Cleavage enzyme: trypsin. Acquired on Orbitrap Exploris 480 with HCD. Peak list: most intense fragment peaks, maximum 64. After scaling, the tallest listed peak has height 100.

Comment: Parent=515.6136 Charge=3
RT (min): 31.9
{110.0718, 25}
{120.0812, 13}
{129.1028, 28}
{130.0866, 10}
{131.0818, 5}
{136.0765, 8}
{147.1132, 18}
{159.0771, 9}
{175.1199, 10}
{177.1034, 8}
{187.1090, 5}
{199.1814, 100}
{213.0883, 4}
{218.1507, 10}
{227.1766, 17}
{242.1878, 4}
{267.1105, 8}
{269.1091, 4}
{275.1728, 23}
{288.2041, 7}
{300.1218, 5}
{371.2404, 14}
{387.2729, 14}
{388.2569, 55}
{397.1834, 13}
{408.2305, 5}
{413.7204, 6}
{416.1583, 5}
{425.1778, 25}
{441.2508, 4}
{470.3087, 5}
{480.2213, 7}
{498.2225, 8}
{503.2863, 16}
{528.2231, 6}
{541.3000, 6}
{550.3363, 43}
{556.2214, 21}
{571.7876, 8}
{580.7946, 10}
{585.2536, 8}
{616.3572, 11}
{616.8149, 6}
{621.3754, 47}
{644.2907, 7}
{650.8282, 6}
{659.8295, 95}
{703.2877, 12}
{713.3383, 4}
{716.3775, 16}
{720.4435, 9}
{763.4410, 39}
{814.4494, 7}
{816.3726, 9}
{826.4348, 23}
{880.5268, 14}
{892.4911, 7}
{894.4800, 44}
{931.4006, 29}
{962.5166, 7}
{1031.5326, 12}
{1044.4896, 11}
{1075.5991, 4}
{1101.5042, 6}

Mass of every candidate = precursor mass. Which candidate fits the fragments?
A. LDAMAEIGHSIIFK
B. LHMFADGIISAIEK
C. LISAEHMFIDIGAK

LISAEHMFIDIGAK (C). Count the b and y ions that match: 2 for A, 2 for B and 12 for C.

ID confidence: 0.99
Peak identities:
y1: 147.1132
y2: 218.1507
y3: 275.1728
y4: 388.2569
y5: 503.2863
y7: 763.4410
y8: 894.4800
y9: 1031.5326
y10^2+: 580.7946
y12^2+: 659.8295
y13^2+: 716.3775
b2: 227.1766
y1-H2O: 129.1028
y1-NH3: 130.0866
y10-H2O^2+: 571.7876
y12-H2O^2+: 650.8282
a2: 199.1814
internal SA-CO: 131.0818
internal SA: 159.0771
internal EH: 267.1105
internal HM: 269.1091
internal SAEH: 425.1778
Imm-H: 110.0718
Imm-F: 120.0812
Further peaks fit a co-eluting peptide: LKSPDLGDVAYVLR, charge 3, m/z 515.96; its peaks: y1 175.1199, b2 242.1878, y2 288.2041, y3 387.2729, b5 541.3000, y4 550.3363, y5 621.3754, y6 720.4435, b8 826.4348, y8 892.4911